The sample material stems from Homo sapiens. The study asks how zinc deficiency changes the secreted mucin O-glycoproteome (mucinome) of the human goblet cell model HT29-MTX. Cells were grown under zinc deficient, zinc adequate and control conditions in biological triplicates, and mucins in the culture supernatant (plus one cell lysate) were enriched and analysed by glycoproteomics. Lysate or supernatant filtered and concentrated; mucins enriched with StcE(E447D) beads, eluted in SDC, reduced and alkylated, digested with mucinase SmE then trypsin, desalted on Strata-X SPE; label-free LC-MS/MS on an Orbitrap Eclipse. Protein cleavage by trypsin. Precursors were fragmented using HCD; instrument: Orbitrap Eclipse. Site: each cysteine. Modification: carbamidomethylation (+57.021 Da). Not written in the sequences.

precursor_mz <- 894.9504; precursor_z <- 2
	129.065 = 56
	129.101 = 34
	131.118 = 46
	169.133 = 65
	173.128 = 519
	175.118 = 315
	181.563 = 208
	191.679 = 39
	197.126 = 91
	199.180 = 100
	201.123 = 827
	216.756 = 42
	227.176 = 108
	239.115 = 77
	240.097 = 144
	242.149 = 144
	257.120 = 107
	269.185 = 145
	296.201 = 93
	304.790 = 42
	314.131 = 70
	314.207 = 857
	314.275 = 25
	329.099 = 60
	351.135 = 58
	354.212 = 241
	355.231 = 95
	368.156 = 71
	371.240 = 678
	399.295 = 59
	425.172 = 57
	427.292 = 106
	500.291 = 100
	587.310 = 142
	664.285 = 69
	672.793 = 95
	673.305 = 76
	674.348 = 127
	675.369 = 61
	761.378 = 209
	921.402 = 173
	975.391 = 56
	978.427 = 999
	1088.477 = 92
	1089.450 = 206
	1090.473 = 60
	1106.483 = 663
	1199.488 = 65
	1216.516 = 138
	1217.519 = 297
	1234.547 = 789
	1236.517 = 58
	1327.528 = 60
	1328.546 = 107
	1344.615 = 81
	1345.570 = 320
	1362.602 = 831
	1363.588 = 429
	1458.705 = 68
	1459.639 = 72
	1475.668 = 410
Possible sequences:
#1 SLIIQQQGCSSSEPVR | almost certain
Modifications: only the fixed ones | Chemical formula: C73H125N23O27S | Calculated mass: 1787.8836 Da | Mass error: +1.5 ppm | Matched intensity: 81% | Cleavages seen: 13 of 15 | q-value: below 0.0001 | Source protein: Mucin-5AC (MUC5AC, P98088) | Position in protein: 5538-5553 | Protein's organism: Homo sapiens | Observed mass: 1787.886 Da | Order not shown by the fragments: S1-L2, P14-V15
Marked peaks: y9 (978.427) | b3 (314.207) | y12 (1362.602) | b2 (201.123) | y11 (1234.547) | y3 (371.240) | y10 (1106.483) | a2 (173.128) | y13 (1475.668) | y12-17 (1345.570) | y1 (175.118) | y11-17 (1217.519) | y3-17 (354.212) | y7 (761.378) | y10-17 (1089.450) | y8 (921.402) | int IQ (242.149) | y5 (587.310) | y11-18 (1216.516) | y6 (674.348) | int LI (227.176) | b4 (427.292) | int LI-28 (199.180) | y4 (500.291) | y12-18^2 (672.793) | int IIQ (355.231) | b3-18 (296.201) | y10-18 (1088.477) | int PV (197.126) | y12-18 (1344.615) | y12-17^2 (673.305) | int SEP (314.131) | int PV-28 (169.133) | a4 (399.295)